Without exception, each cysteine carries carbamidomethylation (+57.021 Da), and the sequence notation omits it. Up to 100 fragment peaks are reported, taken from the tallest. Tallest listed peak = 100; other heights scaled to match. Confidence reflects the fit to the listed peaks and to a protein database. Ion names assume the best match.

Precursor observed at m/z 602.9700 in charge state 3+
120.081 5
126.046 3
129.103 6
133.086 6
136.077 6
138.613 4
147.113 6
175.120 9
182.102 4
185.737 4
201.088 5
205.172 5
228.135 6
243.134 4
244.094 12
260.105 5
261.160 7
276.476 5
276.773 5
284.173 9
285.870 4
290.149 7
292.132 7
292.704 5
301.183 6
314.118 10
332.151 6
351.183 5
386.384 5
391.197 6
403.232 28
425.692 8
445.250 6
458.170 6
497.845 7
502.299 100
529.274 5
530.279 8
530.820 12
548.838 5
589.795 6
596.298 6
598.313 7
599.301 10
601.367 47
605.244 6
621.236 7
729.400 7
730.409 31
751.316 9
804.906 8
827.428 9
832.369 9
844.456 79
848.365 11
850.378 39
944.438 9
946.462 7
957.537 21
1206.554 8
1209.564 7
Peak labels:
mz,ion
175.120,y1
290.149,y2
403.232,y3
502.299,y4
601.367,y5
301.183,y5²⁺
730.409,y6
844.456,y7
957.537,y8
201.088,b2
751.316,b6
850.378,b7
1206.554,b10
827.428,y7-NH3
729.400,y12-H2O²⁺
314.118,b3-H2O
605.244,b5-H2O
832.369,b7-H2O
228.135,QV internal
244.094,NE internal
292.132,QY internal
391.197,YQV internal
136.077,Imm-Y
Leading candidate: Q[Deamidated]AMQYQVLNEVVIDR - 80%
Measured neutral mass: 1805.888 Da

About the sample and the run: The biological material was derived from Homo sapiens. Digestion: trypsin. The spectra were recorded with HCD fragmentation.